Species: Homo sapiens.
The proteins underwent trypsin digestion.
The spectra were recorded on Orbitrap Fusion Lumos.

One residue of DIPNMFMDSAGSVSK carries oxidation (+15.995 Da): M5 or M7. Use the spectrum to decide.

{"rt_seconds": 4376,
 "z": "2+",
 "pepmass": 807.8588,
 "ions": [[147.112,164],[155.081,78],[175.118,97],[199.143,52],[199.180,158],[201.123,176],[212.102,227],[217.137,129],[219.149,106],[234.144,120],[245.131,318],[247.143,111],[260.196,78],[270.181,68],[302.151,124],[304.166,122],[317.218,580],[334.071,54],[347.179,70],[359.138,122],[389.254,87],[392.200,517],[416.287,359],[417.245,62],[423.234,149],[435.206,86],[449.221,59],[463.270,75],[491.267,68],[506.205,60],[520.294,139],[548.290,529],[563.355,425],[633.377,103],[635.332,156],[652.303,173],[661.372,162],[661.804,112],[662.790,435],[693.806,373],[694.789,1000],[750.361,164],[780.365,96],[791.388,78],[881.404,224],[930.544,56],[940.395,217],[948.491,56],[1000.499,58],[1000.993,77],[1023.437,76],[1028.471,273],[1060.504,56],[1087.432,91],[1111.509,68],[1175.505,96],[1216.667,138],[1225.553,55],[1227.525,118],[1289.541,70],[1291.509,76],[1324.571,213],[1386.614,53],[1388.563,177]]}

It is M5, and not M7, that fits y(9) at 881.404 and y(10) at 1028.471. Position of the modification: M5. Written out: DIPNM[+15.9949]FMDSAGSVSK.

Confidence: confident, 99%
Assignments:
147.112,y(1)
201.123,a(2)
234.144,y(2)
635.332,y(7)
661.804,y(13)-CH4SO++
693.806,y(13)++
750.361,y(8)
881.404,y(9)
1028.471,y(10)
1111.509,y(11)-CH4SO
1175.505,y(11)
1225.553,y(12)-CH4SO
1289.541,y(12)
1386.614,y(13)
Probably co-isolated: IIPGFM[+15.9949]C[+57.0215]QGGDFTR, charge 2, m/z 807.87; its peaks: y(1) 175.118, y(3) 423.234, y(6) 652.303, y(7) 780.365, y(8) 940.395, y(9) 1087.432, y(11) 1291.509, y(12) 1388.563